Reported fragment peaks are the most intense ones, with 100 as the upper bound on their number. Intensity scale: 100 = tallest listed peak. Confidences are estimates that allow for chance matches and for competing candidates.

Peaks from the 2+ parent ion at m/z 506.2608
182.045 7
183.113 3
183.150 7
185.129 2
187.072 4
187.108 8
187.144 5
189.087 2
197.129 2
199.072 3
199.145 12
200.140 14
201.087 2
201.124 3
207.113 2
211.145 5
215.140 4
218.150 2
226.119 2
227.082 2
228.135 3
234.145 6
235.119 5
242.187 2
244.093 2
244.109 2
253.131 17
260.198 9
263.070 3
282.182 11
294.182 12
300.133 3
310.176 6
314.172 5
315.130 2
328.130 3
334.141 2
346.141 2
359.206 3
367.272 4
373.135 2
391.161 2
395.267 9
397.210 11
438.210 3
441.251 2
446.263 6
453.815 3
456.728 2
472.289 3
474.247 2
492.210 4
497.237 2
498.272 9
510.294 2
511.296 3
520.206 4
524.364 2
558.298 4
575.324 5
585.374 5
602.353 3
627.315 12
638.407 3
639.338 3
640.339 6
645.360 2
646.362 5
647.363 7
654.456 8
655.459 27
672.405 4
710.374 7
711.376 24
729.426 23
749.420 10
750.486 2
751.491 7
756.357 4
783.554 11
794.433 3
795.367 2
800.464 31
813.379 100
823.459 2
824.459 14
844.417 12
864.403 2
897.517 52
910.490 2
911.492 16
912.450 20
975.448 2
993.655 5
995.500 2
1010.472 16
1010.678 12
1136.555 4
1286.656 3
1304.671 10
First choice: VVGEEGFFK
Conf.: almost certain
PTMs: none
Backbone bonds with an ion: 7 of 8
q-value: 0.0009
Source protein: Transcription initiation factor TFIID subunit 2 (TAF2, P23255)
Protein positions: 712-720
Observed mass: 1010.507 Da
Peak identities: 813.379: y7 | 912.450: y8 | 199.145: b2 | 294.182: y2 | 627.315: y5 | 498.272: y4 | 756.357: y6 | 795.367: y7-H2O | 334.141: int(EGF) | 441.251: y3 | 456.728: y8++ | 373.135: int(GEEG)

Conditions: Sample origin: Saccharomyces cerevisiae. Strep-Tactin affinity pull-down eluates reduced (TCEP), alkylated (IAA), S-trap tryptic digestion, OASIS desalting; nano-LC C18 (50 cm) 90 min gradient, data-dependent HCD on Orbitrap Fusion Lumos. Experimental condition: material: affinity pull-down eluate. Cleaved with trypsin. Which instrument? Orbitrap Fusion Lumos. The peak lists were processed by MaxQuant, which moves fragments of known charge to their 1+ m/z.